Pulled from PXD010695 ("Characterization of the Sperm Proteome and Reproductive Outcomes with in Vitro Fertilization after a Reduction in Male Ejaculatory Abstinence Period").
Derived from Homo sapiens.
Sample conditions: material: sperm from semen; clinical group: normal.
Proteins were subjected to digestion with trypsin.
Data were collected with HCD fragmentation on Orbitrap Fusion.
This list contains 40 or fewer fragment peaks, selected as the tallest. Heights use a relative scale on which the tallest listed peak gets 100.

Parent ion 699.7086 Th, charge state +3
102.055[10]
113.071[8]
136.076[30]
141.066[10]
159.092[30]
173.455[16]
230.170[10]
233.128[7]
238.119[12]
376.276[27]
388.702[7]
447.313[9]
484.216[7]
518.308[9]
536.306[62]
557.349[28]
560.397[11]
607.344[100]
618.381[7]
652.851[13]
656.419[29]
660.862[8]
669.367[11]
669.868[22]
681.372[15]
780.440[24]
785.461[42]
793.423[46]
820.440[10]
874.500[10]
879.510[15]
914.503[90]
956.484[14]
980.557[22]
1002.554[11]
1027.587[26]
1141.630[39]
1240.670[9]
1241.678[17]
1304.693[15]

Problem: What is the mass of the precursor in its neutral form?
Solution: 2096.104 Da, where the mass equals 3 times (m/z − 1.00728).

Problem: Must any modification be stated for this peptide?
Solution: Yes. Reportable: a TMT 6/10/11-plex tag on the N-terminus, carbamidomethylation on C12 and a TMT 6/10/11-plex tag on K13.

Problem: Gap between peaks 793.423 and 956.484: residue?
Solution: For a gap of 163.061, the match is tyrosine (Y), with residue mass 163.063.

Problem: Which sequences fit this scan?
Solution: [TMT6plex]-LVDVEELNYWAC[Carbamidomethyl]K[TMT6plex], near certain

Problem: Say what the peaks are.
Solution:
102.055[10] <imm. E>
113.071[8] <unassigned>
136.076[30] <imm. Y>
141.066[10] <unassigned>
159.092[30] <imm. W>
173.455[16] <unassigned>
230.170[10] <whole tag>
233.128[7] <unassigned>
238.119[12] <unassigned>
376.276[27] <y1>
388.702[7] <y4-17^2+>
447.313[9] <unassigned>
484.216[7] <unassigned>
518.308[9] <unassigned>
536.306[62] <y2>
557.349[28] <b3>
560.397[11] <unassigned>
607.344[100] <y3>
618.381[7] <unassigned>
652.851[13] <unassigned>
656.419[29] <b4>
660.862[8] <unassigned>
669.367[11] <unassigned>
669.868[22] <unassigned>
681.372[15] <unassigned>
780.440[24] <unassigned>
785.461[42] <b5>
793.423[46] <y4>
820.440[10] <unassigned>
874.500[10] <unassigned>
879.510[15] <unassigned>
914.503[90] <b6>
956.484[14] <y5>
980.557[22] <unassigned>
1002.554[11] <unassigned>
1027.587[26] <b7>
1141.630[39] <b8>
1240.670[9] <unassigned>
1241.678[17] <unassigned>
1304.693[15] <b9>

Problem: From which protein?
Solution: Long-chain-fatty-acid--CoA ligase 6 (ACSL6, Q9UKU0), residues 491 to 503.

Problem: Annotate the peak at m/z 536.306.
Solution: That's y2 at m/z 536.306, in other words the last 2 residues (CK), charge 1+.

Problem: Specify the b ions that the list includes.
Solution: b3, b4, b5, b6, b7, b8 and b9.